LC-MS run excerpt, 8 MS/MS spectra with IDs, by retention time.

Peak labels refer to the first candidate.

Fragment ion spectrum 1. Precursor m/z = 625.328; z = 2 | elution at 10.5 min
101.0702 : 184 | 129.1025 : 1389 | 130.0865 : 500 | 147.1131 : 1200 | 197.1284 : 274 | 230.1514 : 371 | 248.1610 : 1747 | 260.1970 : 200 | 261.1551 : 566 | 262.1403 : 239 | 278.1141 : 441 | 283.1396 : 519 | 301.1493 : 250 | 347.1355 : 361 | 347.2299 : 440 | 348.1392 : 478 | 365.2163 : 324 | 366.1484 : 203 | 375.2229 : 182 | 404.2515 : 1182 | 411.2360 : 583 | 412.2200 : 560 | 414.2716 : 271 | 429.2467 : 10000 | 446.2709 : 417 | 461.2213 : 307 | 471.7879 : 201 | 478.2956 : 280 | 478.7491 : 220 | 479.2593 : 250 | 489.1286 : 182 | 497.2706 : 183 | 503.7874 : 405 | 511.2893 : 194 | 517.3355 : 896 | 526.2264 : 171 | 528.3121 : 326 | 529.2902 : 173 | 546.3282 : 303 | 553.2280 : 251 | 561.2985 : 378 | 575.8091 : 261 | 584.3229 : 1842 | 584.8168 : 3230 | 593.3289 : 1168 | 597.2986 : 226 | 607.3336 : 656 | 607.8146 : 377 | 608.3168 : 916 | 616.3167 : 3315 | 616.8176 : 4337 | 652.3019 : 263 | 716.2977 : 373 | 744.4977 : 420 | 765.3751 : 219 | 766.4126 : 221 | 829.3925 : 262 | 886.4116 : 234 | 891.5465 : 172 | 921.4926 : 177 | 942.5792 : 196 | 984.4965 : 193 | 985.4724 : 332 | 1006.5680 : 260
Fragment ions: y1 +K = 147.11; y2 +T = 248.16; y3 +V = 347.23; y4 +G = 404.25; y5 +I = 517.34; y7 +KV = 744.50; y8 2+ +M[Oxidation] = 446.27; y9 +D = 1006.57; y9 2+ = 503.79; y10 2+ +D = 561.30; y1-H2O = 129.10; y1-NH3 = 130.09; y2-H2O = 230.15; y8-CH4SO 2+ = 414.27; y9-CH4SO 2+ = 471.79; b4-NH3 = 489.13; b6-NH3 = 716.30; b9-NH3 = 985.47; a1 = 101.07; parent-CH4SO 2+ = 593.33; parent-H2O 2+ = 616.32; parent-NH3 2+ = 616.82
Leading candidate: QDDM[Oxidation]KVIGVTK, near certain, 99%
Calculated monoisotopic mass: 1248.6384 Da
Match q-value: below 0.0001
Taxon: Methanococcus maripaludis
Measured neutral mass: 1248.641 Da

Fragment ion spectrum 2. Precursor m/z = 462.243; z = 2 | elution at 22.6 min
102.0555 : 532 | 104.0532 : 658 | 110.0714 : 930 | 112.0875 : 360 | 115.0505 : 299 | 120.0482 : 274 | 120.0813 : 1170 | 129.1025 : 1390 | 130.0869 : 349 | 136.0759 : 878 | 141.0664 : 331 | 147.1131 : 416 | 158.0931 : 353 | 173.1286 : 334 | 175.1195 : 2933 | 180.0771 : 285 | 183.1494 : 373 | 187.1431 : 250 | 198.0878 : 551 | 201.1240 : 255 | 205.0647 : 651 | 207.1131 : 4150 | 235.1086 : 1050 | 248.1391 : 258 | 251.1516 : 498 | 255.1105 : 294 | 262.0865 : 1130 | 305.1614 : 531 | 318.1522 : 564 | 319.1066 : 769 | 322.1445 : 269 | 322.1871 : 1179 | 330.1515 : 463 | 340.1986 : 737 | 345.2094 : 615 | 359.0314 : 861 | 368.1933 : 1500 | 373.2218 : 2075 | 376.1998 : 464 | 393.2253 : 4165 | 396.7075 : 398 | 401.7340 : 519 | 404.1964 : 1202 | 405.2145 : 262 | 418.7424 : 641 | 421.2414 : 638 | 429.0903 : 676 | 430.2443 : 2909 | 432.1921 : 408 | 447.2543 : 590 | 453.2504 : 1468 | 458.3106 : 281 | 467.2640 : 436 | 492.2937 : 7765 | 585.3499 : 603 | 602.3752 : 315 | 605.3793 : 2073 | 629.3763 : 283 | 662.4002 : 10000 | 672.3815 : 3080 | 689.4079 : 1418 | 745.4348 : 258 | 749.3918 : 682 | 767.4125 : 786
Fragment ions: y1 +R = 175.12; y2 +F = 322.19; y3 +A = 393.23; y4 +V = 492.29; y5 +L = 605.38; y6 +G = 662.40; b2 +GG = 115.05; b3 +M[Oxidation] = 262.09; b4 +G = 319.11; b5 +L = 432.19; y1-NH3 = 158.09; y2-NH3 = 305.16; y3-NH3 = 376.20; y7-CH4SO = 745.43; y7-NH3 2+ = 396.71; b3-CH4SO = 198.09; b4-CH4SO = 255.11; b5-CH4SO = 368.19; b6-CH4SO = 467.26; a5 = 404.20; parent-CH4SO 2+ = 430.24; int. GM[Oxidation] = 205.06; immonium M = 104.05; immonium R-NH3 = 112.09; immonium F = 120.08
Leading candidate: GGM[Oxidation]GLVAFR, near certain, 99%
Calculated monoisotopic mass: 922.4695 Da
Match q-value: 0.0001
Taxon: Methanococcus maripaludis
Measured neutral mass: 922.471 Da

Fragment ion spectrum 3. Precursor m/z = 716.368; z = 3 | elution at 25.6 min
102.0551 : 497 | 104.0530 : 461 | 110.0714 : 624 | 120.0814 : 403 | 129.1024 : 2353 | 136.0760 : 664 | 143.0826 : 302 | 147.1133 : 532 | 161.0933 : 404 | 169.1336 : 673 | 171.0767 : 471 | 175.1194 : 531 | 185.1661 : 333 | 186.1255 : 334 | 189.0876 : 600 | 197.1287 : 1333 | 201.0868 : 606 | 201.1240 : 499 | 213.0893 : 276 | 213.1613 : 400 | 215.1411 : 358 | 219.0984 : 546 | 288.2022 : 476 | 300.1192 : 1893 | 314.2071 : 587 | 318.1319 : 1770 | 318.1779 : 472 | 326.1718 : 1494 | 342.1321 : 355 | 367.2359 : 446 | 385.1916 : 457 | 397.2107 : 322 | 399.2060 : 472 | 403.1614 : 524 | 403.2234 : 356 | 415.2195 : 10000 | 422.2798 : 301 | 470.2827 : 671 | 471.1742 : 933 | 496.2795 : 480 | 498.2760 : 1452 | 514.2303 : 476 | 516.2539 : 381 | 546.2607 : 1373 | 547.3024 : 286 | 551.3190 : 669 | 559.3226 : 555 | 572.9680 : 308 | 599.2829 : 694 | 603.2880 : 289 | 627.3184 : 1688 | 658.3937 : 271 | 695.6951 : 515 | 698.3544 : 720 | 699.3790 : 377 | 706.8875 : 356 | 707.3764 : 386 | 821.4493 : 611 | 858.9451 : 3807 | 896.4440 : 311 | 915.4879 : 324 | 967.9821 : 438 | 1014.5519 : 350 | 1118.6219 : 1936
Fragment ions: y1 +K = 147.11; y3 +GN = 318.18; y6 +GAI = 559.32; y7 +V = 658.39; y8 +Y = 821.45; y11 +PSI = 1118.62; y16 2+ = 858.95; y17 2+ +I = 915.49; b2 +TS = 189.09; b3 +E = 318.13; y1-H2O = 129.10; b2-H2O = 171.08; b3-H2O = 300.12; a2 = 161.09; int. IPD = 326.17; int. PDE = 342.13; int. PDEE = 471.17; immonium E = 102.06; immonium Y = 136.08
Leading candidate: TSEIPDEEKPSIYVGAIGNK, very likely, 90%
Calculated monoisotopic mass: 2146.0794 Da
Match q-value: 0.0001
Taxon: Methanococcus maripaludis
Measured neutral mass: 2146.082 Da

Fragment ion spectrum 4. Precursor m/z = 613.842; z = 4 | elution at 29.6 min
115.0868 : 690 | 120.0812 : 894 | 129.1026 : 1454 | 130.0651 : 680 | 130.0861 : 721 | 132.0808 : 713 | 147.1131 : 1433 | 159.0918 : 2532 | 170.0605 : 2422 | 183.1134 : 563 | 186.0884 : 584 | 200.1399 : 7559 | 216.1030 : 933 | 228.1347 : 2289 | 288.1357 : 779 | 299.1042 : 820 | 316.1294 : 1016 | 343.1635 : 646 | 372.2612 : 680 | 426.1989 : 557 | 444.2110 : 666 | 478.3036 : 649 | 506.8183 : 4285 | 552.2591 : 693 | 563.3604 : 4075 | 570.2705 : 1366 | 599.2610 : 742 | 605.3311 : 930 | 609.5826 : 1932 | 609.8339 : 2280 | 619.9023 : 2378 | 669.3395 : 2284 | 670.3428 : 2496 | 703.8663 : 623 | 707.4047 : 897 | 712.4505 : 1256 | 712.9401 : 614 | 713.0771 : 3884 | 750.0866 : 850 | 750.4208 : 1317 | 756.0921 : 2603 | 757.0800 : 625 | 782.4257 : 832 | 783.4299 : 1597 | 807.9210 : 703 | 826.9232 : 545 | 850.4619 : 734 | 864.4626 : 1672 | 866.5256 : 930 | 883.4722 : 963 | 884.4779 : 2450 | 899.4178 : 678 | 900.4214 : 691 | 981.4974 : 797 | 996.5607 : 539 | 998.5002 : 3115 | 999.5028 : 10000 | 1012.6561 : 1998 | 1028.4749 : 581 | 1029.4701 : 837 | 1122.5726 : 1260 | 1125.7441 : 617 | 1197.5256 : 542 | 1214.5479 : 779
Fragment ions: y1 +K = 147.11; y3 +PK = 372.26; y9 2+ = 478.30; y10 2+ +G = 506.82; y11 2+ +L = 563.36; y12 2+ +L = 619.90; y20 3+ = 713.08; y21 3+ +E = 756.09; b2 +WE = 316.13; b7 = 900.42; b8 +E = 1029.47; b10 +GQ = 1214.55; y1-H2O = 129.10; y1-NH3 = 130.09; b10-NH3 = 1197.53; b10-NH3 2+ = 599.26; a2 = 288.14; parent-NH3 4+ = 609.58; immonium W = 159.09; parent-NH3 4+ iso1 = 609.83
Leading candidate: WEAERDLEGQLLGGSGLRIPKK, very likely, 90%
Calculated monoisotopic mass: 2451.3234 Da
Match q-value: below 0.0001
Taxon: Methanococcus maripaludis
Measured neutral mass: 2451.339 Da
Further peaks fit a co-eluting peptide: NIDTIVYMTR, charge 2, m/z 613.32; its peaks: b2 = 228.13; b3 = 343.16; b4 = 444.21; y4 = 570.27; y5 = 669.34; y6 = 782.43; y7 = 883.47; y8 = 998.50

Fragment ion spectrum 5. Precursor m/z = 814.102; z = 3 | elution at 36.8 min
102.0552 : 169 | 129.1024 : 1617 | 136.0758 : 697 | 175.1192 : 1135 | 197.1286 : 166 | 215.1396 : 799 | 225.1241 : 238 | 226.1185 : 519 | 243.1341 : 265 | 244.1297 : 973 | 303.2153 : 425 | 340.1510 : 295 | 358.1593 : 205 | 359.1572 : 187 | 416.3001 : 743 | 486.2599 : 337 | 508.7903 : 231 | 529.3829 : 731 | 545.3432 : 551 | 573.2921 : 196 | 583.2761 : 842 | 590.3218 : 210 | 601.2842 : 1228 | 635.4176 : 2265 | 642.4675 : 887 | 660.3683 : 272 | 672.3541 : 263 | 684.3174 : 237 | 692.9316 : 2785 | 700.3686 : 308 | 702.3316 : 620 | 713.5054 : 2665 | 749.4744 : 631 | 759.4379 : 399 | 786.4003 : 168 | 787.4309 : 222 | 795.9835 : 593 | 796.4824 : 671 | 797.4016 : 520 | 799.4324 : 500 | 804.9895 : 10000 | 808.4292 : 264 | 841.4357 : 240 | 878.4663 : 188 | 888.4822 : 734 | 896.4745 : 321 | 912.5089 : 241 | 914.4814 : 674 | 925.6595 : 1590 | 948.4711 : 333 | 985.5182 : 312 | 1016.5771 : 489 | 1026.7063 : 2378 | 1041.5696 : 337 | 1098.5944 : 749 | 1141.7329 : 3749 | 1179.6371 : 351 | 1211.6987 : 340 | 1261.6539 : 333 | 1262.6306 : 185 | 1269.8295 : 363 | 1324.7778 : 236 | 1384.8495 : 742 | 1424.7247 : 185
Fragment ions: y1 +R = 175.12; y5 = 545.34; y6 +D = 660.37; y7 +V = 759.44; y8 +E = 888.48; y9 +K = 1016.58; y9 2+ = 508.79; y10 +Y = 1179.64; y10 2+ = 590.32; y12 2+ +GY = 700.37; b7 = 799.43; b8 +I = 912.51; b9 +E = 1041.57; b10 +G = 1098.59; b11 +Y = 1261.65; b12 +Y = 1424.72; b14 2+ +KE = 841.44; b16 2+ +VD = 948.47; parent-NH3 3+ = 808.43; immonium E = 102.06; immonium Y = 136.08
Leading candidate: RVVSVEEIEGYYKEVDGVITR, near certain, 99%
Calculated monoisotopic mass: 2439.2646 Da
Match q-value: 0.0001
Taxon: Methanococcus maripaludis
Measured neutral mass: 2439.284 Da

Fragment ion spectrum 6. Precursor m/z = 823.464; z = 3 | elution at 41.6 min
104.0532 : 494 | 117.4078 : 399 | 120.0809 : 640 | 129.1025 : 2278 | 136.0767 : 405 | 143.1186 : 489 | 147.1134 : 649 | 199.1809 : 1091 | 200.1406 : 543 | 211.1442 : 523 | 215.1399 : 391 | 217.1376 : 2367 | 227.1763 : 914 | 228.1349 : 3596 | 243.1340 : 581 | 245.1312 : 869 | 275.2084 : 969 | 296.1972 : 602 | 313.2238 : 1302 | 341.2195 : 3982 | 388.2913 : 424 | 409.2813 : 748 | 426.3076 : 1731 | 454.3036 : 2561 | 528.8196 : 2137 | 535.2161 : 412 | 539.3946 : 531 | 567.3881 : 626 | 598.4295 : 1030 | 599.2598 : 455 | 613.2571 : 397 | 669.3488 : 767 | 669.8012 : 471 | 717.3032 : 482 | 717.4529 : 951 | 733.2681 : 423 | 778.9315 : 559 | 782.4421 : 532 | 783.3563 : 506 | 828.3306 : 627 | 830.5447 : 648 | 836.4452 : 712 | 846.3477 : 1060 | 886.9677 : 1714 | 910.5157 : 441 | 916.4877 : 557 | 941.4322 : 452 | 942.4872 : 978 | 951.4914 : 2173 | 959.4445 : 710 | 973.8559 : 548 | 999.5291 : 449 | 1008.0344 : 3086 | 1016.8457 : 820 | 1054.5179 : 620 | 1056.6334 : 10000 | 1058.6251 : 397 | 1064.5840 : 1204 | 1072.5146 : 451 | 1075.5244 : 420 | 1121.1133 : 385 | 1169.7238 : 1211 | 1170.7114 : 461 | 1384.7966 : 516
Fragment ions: y1 +K = 147.11; y2 +K = 275.21; y3 +I = 388.29; y6 +SEL = 717.45; y7 +I = 830.54; y9 +PE = 1056.63; y9 2+ = 528.82; y10 +I = 1169.72; y12 +SQ = 1384.80; y14 2+ +GD = 778.93; y15 2+ +D = 836.45; y16 2+ +T = 886.97; y17 2+ +E = 951.49; y18 2+ +I = 1008.03; y19 2+ +L = 1064.58; y20 2+ +L = 1121.11; b3 +GGI = 228.13; b4 +L = 341.22; b5 +L = 454.30; b6 +I = 567.39; y1-H2O = 129.10; y17-H2O 2+ = 942.49; y18-NH3 2+ = 999.53; a3 = 200.14; a4 = 313.22; a5 = 426.31; a6 = 539.39; int. IL-CO = 199.18; int. IP = 211.14; int. IE-CO = 215.14; int. IL = 227.18; int. IE = 243.13; int. PEISEL = 669.35
Leading candidate: GGILLIETDGDSQIPEISELIKK, very likely, 90%
Calculated monoisotopic mass: 2467.3421 Da
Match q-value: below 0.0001
Taxon: Methanococcus maripaludis
Measured neutral mass: 2467.370 Da

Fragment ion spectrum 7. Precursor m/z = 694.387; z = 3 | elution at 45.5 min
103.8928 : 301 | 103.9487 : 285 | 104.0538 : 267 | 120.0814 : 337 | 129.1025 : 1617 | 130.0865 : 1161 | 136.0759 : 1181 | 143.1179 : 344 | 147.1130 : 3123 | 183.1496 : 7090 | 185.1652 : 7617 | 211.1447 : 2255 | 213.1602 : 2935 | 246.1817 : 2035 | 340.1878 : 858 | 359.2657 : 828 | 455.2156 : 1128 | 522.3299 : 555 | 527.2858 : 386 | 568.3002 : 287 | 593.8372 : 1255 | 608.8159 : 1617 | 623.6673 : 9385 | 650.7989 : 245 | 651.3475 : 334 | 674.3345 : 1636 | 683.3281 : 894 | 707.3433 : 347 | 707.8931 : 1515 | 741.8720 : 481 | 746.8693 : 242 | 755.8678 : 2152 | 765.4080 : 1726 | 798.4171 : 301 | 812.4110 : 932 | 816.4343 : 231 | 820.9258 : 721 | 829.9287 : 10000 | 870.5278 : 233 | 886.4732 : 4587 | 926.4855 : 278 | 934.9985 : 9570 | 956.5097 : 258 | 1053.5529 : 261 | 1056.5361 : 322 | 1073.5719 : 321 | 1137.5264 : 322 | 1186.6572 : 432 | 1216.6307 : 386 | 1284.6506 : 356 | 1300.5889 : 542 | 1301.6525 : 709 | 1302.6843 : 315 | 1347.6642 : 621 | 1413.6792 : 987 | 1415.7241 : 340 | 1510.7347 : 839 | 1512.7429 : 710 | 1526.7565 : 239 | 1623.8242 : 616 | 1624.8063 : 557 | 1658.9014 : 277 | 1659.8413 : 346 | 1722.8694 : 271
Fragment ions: y1 +K = 147.11; y2 +V = 246.18; y3 +L = 359.27; y4 +Y = 522.33; y6 +YM = 816.43; y9 +LTR = 1186.66; y9 2+ = 593.84; y10 2+ +D = 651.35; y11 2+ +L = 707.89; y12 2+ +D = 765.41; y13 2+ +E = 829.93; y14 2+ +I = 886.47; y15 2+ +P = 935.00; y15 3+ = 623.67; b2 +IV = 213.16; b14 = 1722.87; y1-H2O = 129.10; y1-NH3 = 130.09; y13-H2O 2+ = 820.93; y15-NH3 2+ = 926.49; a2 = 185.17; int. PI-CO = 183.15; int. PI = 211.14; int. PIE = 340.19; int. PIED = 455.22; int. PIEDL = 568.30; int. PIEDLD = 683.33; immonium M = 104.05; immonium Y = 136.08
Leading candidate: IVPIEDLDLTRYMYLVK, near certain, 99%
Calculated monoisotopic mass: 2080.1278 Da
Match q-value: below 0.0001
Taxon: Methanococcus maripaludis
Measured neutral mass: 2080.139 Da

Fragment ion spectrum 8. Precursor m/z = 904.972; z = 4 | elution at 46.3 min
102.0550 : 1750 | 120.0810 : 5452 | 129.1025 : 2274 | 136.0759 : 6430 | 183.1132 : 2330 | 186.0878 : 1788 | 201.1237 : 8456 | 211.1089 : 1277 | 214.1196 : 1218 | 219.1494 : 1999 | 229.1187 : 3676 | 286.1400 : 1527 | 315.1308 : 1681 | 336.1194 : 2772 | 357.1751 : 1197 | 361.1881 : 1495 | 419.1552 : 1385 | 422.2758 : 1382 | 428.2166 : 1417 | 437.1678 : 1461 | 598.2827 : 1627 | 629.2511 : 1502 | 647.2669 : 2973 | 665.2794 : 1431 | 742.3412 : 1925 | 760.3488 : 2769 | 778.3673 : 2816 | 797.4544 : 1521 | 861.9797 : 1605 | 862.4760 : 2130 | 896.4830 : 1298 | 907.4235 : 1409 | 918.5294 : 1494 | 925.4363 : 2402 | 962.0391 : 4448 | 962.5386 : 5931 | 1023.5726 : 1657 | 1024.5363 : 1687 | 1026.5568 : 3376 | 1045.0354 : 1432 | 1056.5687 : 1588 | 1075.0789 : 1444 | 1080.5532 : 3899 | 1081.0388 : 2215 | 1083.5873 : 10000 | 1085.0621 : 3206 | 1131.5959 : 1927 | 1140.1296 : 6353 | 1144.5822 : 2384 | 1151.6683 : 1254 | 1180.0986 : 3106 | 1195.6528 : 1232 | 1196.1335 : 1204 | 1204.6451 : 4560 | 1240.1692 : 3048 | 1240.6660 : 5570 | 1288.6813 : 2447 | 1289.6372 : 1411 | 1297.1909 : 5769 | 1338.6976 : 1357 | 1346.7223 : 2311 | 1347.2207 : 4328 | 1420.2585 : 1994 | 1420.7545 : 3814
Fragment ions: y3 +FKK = 422.28; y8 = 1023.57; y9 +K = 1151.67; y13 2+ = 797.45; y14 2+ +E = 861.98; y15 2+ +L = 918.53; y16 2+ +S = 962.04; y17 2+ +E = 1026.56; y18 2+ +N = 1083.59; y19 2+ +I = 1140.13; y20 2+ +E = 1204.65; y21 2+ +A = 1240.17; y22 2+ +N = 1297.19; y23 2+ +V = 1346.72; y24 2+ +F = 1420.26; b2 +EV = 229.12; b6 = 665.28; b7 +I = 778.37; b8 +F = 925.44; y1-H2O = 129.10; y18-NH3 2+ = 1075.08; y20-H2O 2+ = 1195.65; y20-NH3 2+ = 1196.13; y22-NH3 2+ = 1288.68; b2-H2O = 211.11; b6-H2O = 647.27; b7-H2O = 760.35; b8-H2O = 907.42; a1 = 102.06; a2 = 201.12; int. NA = 186.09; int. VN = 214.12; int. NAE = 315.13; int. YGD = 336.12; int. FVN = 361.19; int. NAEI = 428.22; int. YGDT = 437.17; immonium F = 120.08; immonium Y = 136.08; y14 2+ iso1 = 862.48; y16 2+ iso1 = 962.54; y21 2+ iso1 = 1240.67; y23 2+ iso1 = 1347.22; y24 2+ iso1 = 1420.75
Leading candidate: EVYGDTIFVNAEINESLESELLKDLNMKFKK, near certain, 99%
Calculated monoisotopic mass: 3615.8382 Da
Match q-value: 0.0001
Taxon: Methanococcus maripaludis
Measured neutral mass: 3615.859 Da

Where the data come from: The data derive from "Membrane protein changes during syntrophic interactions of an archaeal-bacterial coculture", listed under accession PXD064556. The study covers Nitratidesulfovibrio vulgaris str. Hildenborough and Methanococcus maripaludis S2. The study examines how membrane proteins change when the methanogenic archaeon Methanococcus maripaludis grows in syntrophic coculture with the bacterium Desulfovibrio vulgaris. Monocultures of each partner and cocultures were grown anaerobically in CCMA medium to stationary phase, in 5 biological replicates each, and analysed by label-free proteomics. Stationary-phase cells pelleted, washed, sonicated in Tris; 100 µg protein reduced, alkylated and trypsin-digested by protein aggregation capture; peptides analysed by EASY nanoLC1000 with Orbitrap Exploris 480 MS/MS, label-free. The sample: treatment: monoculture; material: whole cells; medium: CCMA medium, anaerobic, 37 °C; time: stationary phase. The digestion used trypsin. Instrument and fragmentation method: Orbitrap Exploris 480, HCD.